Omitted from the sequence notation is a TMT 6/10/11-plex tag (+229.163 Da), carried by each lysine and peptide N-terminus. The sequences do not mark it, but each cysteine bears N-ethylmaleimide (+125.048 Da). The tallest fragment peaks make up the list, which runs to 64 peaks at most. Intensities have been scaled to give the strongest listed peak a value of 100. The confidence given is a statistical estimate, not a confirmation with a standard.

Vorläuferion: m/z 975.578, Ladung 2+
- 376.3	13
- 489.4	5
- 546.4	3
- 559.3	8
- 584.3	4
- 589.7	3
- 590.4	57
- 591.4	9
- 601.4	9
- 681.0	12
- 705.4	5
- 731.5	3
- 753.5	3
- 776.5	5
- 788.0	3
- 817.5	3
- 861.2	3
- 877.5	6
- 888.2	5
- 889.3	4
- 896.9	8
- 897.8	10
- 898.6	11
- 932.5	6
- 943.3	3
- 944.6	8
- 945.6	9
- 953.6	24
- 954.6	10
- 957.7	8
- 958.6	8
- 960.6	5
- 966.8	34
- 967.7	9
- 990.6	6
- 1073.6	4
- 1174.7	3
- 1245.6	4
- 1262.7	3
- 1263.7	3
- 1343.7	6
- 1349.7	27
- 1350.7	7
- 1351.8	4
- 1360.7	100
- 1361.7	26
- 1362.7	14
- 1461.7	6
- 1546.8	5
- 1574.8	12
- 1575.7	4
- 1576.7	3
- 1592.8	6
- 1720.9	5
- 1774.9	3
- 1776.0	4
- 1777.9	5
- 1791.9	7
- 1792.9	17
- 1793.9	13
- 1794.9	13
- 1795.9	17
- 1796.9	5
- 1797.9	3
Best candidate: SQRPYVLTADTLK (high)
Chemical formula: C82[13C]8H150N20[15N]2O25 | Calculated monoisotopic mass: 1949.1352 Da | Backbone bonds with an ion: 10 of 12 | Source protein: Collagen alpha-3(VI) chain (Col6a3, E9PWQ3) | Protein positions: 1916-1928 | Protein's organism: Mus musculus | Precursor neutral mass: 1949.141 Da | Order not fixed by the main ion series: P4-V6
Interpreted peaks: 376.3: y1 | 489.4: y2 | 584.3: b3-17 | 590.4: y3 | 591.4: y3 isotope | 601.4: b3 | 681.0: b10^2+ | 705.4: y4 | 753.5: y11^2+ | 776.5: y5 | 817.5: y12^2+ | 877.5: y6 | 932.5: a6 | 960.6: b6 | 966.8: parent-18^2+ | 990.6: y7 | 1073.6: b7 | 1174.7: b8 | 1245.6: b9 | 1343.7: b10-17 | 1349.7: y10 | 1350.7: y10 isotope | 1360.7: b10 | 1361.7: b10 isotope | 1461.7: b11 | 1546.8: a12 | 1574.8: b12 | 1575.7: b12 isotope

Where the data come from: Organism(s): Mus musculus. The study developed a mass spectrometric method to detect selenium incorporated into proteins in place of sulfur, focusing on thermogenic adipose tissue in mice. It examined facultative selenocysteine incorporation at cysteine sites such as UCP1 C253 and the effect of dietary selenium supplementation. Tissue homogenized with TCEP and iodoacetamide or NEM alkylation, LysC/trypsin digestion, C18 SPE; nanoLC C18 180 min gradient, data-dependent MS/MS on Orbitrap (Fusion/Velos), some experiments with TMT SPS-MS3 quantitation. Protein cleavage by trypsin. The spectra come from LTQ Orbitrap Velos, and fragmentation was by CID. The fragment scans are low resolution (about ±0.5 m/z).